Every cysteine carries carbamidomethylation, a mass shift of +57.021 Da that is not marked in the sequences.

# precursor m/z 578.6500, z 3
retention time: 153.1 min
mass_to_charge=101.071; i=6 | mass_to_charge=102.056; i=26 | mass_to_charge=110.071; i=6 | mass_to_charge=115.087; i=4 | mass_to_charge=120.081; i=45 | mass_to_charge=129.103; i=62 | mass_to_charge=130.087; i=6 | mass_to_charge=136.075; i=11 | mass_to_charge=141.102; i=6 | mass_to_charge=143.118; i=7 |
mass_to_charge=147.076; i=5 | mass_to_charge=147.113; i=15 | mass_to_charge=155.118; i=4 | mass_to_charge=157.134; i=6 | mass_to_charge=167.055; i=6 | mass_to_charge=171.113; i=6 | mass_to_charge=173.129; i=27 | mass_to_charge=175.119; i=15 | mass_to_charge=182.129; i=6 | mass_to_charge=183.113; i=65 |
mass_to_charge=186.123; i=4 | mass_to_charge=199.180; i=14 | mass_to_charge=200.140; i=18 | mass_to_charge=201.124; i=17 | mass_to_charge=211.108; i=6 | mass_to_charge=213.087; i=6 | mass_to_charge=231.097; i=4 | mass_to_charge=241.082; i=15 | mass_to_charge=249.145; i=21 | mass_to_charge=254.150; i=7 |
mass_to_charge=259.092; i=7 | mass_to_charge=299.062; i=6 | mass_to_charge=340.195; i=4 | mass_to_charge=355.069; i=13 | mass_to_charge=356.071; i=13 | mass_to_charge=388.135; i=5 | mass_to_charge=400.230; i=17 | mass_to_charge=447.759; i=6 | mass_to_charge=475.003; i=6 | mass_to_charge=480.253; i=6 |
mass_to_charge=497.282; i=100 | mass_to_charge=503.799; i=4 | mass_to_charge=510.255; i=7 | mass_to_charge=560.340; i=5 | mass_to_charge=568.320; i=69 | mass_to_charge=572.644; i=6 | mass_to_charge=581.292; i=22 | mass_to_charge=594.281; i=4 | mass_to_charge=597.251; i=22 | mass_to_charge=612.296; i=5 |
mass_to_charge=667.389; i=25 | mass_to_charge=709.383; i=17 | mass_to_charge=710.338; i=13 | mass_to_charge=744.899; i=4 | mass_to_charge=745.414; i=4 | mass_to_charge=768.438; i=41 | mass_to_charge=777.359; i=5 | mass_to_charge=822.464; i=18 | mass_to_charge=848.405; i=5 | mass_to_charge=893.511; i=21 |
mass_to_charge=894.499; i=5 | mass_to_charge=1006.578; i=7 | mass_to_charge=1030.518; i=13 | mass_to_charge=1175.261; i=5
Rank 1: QVEEEILALKASFEK
Certainty: 99%
Modifications: none
Elemental formula: C78H128N18O26
Calculated mass: 1732.9247 Da
Error: +2.0 ppm
Share of listed intensity explained: 42%
Cleavages seen: 8 of 14
Protein: Plectin (PLEC, Q15149)
Position in protein: 2059-2073
Species: Homo sapiens
Measured neutral mass: 1732.928 Da
Matched peaks:
- a1, 101.071
- immonium E, 102.056
- immonium F, 120.081
- y1-H2O, 129.103
- y1-NH3, 130.087
- y1, 147.113
- a2, 200.140
- b2-NH3, 211.108
- int(EEE), 388.135
- y9^2+, 503.799
- y4, 510.255
- y10^2+, 560.340
- b10-H2O^2+, 568.320
- prec-H2O^3+, 572.644
- y5, 581.292
- b5-H2O, 597.251
- y6, 709.383
- b6-H2O, 710.338
- y13-H2O^2+, 744.899
- y7, 822.464
- y8, 893.511
- y9, 1006.578

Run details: Sample from Homo sapiens. Protein digestion was performed with trypsin. MS/MS fragmentation: HCD.